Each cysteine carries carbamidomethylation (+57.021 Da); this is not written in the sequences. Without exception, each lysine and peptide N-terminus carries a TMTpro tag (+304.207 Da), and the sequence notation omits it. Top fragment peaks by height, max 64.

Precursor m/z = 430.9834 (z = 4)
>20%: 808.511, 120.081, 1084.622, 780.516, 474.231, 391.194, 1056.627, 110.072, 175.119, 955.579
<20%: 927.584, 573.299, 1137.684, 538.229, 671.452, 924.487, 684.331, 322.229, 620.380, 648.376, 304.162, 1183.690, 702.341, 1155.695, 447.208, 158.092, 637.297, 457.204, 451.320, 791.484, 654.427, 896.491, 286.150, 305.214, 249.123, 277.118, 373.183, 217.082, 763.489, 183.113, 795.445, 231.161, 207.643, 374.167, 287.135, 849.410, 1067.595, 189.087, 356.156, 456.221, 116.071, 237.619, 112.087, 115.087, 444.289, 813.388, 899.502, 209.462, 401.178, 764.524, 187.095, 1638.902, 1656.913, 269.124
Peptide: RPLHFEVM[+15.9949]SER
Confidence: 0.99
Mods: oxidation on M8
Chemical formula: C69[13C]7H122N20[15N]2O21S
Precursor error: -0.4 ppm
Share of listed intensity explained: 84%
Backbone bonds with an ion: 9 of 10
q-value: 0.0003
Precursor neutral mass: 1719.904 Da
Order not shown by the fragments: P2-L3
Explained peaks: 808.511: b4 | 120.081: immonium F | 1084.622: b6 | 780.516: a4 | 474.231: y4-CH4SO | 391.194: y3 | 1056.627: a6 | 110.072: immonium H | 175.119: y1 | 955.579: b5 | 927.584: a5 | 573.299: y5-CH4SO | 538.229: y4 | 671.452: b3 | 304.162: y2 | 1183.690: b7 | 702.341: y6-CH4SO | 1155.695: a7 | 158.092: y1-NH3 | 637.297: y5 | 457.204: y7++ | 791.484: b4-NH3 | 654.427: b3-NH3 | 286.150: y2-H2O | 305.214: intact tag | 249.123: internal-FE-CO | 277.118: internal-FE | 373.183: y3-H2O | 217.082: internal-SE | 231.161: b1++ | 374.167: y3-NH3 | 287.135: y2-NH3 | 849.410: y7-CH4SO | 1067.595: b6-NH3 | 189.087: internal-SE-CO | 112.087: immonium R-NH3 | 187.095: y3-H2O++

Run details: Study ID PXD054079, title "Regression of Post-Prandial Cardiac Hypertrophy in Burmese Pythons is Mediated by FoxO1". The material is from Python bivittatus. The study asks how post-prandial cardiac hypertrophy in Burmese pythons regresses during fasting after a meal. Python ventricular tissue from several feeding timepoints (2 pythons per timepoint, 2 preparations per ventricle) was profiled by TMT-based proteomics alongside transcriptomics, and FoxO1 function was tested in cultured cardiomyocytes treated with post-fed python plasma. Recorded for this sample: material: heart ventricle tissue; mixed: pooled feeding timepoints (TMT multiplex). Proteolytic enzyme: trypsin. Recorded on Q Exactive HF-X. Multiply charged fragments may be listed at their singly charged m/z, since the data were charge-deconvoluted.